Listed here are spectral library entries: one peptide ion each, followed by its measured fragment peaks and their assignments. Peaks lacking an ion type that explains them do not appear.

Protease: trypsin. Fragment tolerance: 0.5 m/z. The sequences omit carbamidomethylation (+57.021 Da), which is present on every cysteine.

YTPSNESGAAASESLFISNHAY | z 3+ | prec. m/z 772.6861
```text
504.25:34% [y4]
505.38:11% [y4 13C]
574.22:5% [y5-NH3]
591.24:100% [y5]
592.39:28% [y5 13C]
704.44:32% [y6]
851.46:27% [y7]
852.49:16% [y7 13C]
863.26:27% [b17++]
964.60:7% [y8]
1032.56:13% [b20++]
1068.16:18% [b21++ or y21-H2O++]
1180.67:3% [y10]
```
Probability correct: 0.99